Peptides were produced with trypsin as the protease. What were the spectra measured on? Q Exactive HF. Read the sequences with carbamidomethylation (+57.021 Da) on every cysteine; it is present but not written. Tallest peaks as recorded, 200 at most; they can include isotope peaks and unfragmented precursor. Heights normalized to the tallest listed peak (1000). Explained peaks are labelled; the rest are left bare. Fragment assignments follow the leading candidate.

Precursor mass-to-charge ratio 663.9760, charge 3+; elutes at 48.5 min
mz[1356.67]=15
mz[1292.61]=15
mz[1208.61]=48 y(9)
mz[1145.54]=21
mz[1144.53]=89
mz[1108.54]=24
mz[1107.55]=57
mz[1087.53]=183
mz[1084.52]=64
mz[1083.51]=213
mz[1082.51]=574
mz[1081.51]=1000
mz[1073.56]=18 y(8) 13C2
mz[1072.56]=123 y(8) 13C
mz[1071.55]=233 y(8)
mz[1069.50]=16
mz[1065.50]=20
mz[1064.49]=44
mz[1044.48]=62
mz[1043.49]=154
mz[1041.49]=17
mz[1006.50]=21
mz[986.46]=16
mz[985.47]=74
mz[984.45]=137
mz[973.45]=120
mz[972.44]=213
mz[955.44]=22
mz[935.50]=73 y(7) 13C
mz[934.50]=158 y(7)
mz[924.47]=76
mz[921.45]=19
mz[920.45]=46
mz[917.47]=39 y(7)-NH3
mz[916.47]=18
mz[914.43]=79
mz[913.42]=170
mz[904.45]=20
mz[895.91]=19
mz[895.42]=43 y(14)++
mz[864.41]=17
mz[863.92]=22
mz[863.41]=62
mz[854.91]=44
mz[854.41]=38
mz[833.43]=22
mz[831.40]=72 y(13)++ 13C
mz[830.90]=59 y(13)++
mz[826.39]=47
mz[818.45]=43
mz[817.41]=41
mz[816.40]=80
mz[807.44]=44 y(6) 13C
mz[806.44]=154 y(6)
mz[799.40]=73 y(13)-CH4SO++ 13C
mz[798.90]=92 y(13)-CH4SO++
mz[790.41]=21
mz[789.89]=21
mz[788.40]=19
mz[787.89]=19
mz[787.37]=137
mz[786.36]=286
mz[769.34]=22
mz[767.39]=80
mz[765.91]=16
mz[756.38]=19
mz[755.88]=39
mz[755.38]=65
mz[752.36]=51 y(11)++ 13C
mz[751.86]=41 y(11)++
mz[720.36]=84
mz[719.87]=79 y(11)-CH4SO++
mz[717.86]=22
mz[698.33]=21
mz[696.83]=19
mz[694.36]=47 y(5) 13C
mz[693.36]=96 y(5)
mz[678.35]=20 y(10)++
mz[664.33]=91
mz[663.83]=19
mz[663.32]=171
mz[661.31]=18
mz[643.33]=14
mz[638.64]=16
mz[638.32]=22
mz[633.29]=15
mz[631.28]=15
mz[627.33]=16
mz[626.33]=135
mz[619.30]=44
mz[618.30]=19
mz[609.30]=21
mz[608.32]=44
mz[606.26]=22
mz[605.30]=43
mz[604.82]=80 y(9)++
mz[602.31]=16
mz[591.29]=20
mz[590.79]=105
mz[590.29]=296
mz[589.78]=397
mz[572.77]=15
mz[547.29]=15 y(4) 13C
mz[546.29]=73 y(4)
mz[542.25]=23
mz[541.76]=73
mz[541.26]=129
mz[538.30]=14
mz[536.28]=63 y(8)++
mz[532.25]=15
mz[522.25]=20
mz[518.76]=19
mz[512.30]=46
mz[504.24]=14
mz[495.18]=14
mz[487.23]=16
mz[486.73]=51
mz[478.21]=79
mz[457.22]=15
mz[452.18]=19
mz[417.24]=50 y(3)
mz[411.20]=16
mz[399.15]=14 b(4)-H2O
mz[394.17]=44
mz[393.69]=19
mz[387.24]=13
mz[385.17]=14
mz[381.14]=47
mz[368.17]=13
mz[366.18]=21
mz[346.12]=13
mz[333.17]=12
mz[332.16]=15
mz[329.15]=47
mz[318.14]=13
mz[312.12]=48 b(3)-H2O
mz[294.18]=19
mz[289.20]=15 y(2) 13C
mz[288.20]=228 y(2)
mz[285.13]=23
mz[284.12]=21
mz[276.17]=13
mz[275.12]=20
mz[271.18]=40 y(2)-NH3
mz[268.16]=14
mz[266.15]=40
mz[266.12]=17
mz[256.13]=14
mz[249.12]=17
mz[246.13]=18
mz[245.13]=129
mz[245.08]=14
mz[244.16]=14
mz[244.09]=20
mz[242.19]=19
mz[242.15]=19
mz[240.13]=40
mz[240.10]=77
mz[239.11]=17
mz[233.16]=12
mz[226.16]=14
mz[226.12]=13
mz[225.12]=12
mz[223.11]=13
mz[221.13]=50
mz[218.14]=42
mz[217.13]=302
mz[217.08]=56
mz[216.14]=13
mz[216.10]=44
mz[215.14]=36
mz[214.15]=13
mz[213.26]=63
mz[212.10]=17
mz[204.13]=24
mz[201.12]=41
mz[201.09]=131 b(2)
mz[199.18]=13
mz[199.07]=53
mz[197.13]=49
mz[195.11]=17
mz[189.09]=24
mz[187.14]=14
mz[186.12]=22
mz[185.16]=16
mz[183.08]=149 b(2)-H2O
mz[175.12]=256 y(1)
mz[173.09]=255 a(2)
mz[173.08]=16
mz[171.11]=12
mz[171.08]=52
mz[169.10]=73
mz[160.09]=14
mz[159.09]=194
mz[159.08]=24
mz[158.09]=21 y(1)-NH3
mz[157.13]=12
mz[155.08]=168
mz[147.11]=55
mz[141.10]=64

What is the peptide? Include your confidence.
EAESAM[Oxidation]FHHQLFEELR
ID confidence: 0.99